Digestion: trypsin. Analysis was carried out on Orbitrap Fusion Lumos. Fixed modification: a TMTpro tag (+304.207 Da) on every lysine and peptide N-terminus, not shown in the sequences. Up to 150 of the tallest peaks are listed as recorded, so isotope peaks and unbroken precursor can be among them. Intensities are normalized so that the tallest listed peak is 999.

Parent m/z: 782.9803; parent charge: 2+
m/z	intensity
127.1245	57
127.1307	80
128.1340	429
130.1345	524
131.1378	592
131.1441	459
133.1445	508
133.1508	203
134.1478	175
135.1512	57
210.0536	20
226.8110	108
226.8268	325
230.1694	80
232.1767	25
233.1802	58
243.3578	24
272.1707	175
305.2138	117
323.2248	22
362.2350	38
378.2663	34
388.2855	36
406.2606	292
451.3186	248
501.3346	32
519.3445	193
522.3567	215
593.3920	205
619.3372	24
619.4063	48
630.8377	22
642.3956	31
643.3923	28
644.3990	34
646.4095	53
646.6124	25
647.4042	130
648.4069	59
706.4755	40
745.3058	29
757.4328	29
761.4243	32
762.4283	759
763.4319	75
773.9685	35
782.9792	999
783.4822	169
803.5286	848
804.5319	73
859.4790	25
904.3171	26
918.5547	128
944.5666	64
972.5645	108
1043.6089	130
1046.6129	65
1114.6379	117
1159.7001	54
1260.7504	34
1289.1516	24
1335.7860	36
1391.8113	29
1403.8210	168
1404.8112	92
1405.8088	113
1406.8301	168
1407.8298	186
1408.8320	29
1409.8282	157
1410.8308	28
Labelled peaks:
127.1245  tag reporter
127.1307  tag reporter
128.1340  tag reporter
130.1345  tag reporter
131.1378  tag reporter
131.1441  tag reporter
133.1445  tag reporter
133.1508  tag reporter
134.1478  tag reporter
135.1512  tag reporter
305.2138  intact tag
378.2663  a1
406.2606  b1
451.3186  y1
501.3346  b2-H2O
519.3445  b2
522.3567  y2
593.3920  y3
619.4063  a3
647.4042  b3
648.4069  b3 13C
706.4755  y4
762.4283  b4
763.4319  b4 13C
773.9685  p-H2O++
782.9792  p++
783.4822  p++ 13C
803.5286  y5
804.5319  y5 13C
859.4790  b5
918.5547  y6
944.5666  a6
972.5645  b6
1043.6089  b7
1046.6129  y7
1114.6379  b8
1159.7001  y8
Proposed sequence: TIQDPLAAK
Confidence: very high, 99%
Calculated monoisotopic mass: 1563.9481 Da | Precursor error: -1.3 ppm | Cleavages seen: 8 of 8 | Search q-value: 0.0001